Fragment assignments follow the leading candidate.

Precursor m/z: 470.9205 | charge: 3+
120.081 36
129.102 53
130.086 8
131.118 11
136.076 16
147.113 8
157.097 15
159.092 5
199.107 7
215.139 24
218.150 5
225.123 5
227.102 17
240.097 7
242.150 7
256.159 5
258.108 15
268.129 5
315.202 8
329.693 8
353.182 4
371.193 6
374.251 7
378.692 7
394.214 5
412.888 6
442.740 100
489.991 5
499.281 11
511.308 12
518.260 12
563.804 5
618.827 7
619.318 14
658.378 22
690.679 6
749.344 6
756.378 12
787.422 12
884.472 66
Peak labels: 120.081 -> F immonium | 129.102 -> a_1+ | 130.086 -> y_1-NH3+ | 147.113 -> y_1+ | 157.097 -> b_1+ | 199.107 -> int. PE-CO | 227.102 -> int. PE | 240.097 -> int. QE-H2O | 256.159 -> y_4++ | 258.108 -> int. QE | 268.129 -> b_2-NH3+ | 329.693 -> y_5++ | 353.182 -> int. QEI-H2O | 371.193 -> int. QEI | 374.251 -> y_3+ | 394.214 -> y_6++ | 442.740 -> y_7++ | 499.281 -> y_8++ | 511.308 -> y_4+ | 563.804 -> y_9++ | 618.827 -> y_10-H2O++ | 619.318 -> y_10-NH3++ | 658.378 -> y_5+ | 787.422 -> y_6+ | 884.472 -> y_7+
Suggested sequence: (carb)-LQEIPEFHARK
Confidence: fairly high
Alternative assignments: n/a
Calculated monoisotopic mass: 1409.7415 Da | Mass error: -1.3 ppm | Intensity explained: 77% | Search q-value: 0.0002 | Protein match: Kinesin-like protein KIF20B isoform X1 (LOC113499871, A0A7E5W7P1) | Location: 900-910

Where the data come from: In terms of species, the sample is from Trichoplusia ni. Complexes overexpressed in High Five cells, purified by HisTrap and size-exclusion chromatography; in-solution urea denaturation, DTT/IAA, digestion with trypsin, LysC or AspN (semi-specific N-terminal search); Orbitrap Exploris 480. The sample: strain: High Five cells; material: purified recombinant human UBR4/KCMF1/CALM1 complex with copurified insect proteins; extract: HisTrap affinity and size-exclusion purification. The digestion used trypsin. Instrument used: Orbitrap Exploris 480. Fragmentation used: HCD.